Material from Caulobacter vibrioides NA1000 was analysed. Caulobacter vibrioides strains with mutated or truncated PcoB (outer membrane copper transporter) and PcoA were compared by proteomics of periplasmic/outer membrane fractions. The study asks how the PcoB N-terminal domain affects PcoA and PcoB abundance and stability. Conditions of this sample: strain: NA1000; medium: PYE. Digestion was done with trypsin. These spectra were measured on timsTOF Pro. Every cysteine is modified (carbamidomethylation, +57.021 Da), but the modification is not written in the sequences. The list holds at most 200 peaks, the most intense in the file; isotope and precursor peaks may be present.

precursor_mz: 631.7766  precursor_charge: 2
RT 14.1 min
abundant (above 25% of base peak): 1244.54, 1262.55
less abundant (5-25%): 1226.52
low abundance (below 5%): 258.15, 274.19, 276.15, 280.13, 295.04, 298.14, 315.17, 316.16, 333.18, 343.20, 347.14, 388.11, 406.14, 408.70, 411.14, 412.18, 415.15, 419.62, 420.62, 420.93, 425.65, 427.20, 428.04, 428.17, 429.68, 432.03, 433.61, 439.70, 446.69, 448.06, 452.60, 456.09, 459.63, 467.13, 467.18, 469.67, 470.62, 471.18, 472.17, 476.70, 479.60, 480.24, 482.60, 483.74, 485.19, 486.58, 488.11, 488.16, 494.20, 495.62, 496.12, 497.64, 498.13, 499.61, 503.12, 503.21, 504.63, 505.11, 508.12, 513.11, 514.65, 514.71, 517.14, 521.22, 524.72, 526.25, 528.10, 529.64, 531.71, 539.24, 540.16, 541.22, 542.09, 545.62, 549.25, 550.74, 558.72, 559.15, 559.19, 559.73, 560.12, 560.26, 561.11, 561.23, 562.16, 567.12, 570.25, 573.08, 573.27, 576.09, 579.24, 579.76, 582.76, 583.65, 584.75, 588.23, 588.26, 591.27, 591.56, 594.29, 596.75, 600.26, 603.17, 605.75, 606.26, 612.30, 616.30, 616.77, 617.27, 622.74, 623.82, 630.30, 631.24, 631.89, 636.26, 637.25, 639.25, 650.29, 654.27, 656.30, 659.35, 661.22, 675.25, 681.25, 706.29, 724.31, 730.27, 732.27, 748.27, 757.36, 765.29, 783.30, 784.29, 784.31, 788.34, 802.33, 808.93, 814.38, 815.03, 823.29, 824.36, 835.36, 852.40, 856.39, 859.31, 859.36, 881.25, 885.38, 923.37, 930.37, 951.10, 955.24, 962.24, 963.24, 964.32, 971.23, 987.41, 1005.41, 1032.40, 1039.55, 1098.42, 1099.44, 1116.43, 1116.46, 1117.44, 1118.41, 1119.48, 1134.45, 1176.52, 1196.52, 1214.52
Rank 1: SGIEKDEFGEK plus an aluminium ion in place of three protons (+23.958 Da), site not determined
Est. probability: 0.40
Other candidates: none close
Identified fragments:
b3: 258.15
y2: 276.15
y3-H2O: 315.17
y3: 333.18
b4: 411.14
y4: 480.24
b9-H2O(2+): 485.19
b9(2+): 494.20
y8(2+): 503.21
b5-H2O: 521.22
b5: 539.24
y9-H2O(2+): 550.74
b10(2+): 558.72
y10(2+): 588.26
y5-H2O: 591.27
b6-H2O: 636.26
b6-NH3: 637.25
b6: 654.27
y6-H2O: 706.29
y6: 724.31
b7-H2O: 765.29
b7: 783.30
y7: 852.40
b8: 930.37
b9: 987.41
y8: 1005.41
b10-H2O: 1098.42
b10: 1116.43
b10+i: 1117.44
p: 1262.55